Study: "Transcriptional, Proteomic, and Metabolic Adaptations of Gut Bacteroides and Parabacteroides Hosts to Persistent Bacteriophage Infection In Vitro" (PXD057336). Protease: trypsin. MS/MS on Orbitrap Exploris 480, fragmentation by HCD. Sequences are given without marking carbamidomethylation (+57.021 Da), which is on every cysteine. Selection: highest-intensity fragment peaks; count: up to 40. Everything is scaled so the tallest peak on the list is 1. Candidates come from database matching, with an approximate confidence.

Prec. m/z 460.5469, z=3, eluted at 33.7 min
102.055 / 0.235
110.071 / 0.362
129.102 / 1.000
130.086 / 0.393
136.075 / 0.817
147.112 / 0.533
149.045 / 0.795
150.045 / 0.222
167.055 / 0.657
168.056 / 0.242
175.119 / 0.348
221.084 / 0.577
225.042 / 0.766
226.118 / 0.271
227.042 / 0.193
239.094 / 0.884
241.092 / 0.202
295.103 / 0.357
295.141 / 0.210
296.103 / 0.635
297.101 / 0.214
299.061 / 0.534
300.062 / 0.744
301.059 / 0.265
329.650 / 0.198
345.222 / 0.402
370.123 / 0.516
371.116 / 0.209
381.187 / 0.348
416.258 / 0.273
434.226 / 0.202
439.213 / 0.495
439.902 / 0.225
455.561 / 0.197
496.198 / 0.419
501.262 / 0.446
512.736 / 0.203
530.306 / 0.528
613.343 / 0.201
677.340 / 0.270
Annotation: 102.055 (imm E), 110.071 (imm H), 129.102 (y1-H2O), 130.086 (y1-NH3), 136.075 (imm Y), 147.112 (y1), 329.650 (b5²⁺), 439.213 (p-CH4SO³⁺), 496.198 (b8²⁺)
Candidate: YKHNDM(ox)ADLEK
Match confidence: 0.90
Also possible: none close
Mods: oxidation on M6
Formula: C58H90N16O21S
Calculated mass: 1378.6187 Da
Error: +0.1 ppm
Explained intensity: 27%
Backbone bonds with an ion: 3 of 10
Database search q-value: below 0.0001
Observed mass: 1378.619 Da
Order taken from the database: Y1-D5, M6-D8, L9-E10
Likely also present: KDHPQVM(ox)NAAVR, charge 3, m/z 461.24; its peaks: 175.119 (y1), 345.222 (y3), 381.187 (b3), 416.258 (y4), 530.306 (y5), 677.340 (y6)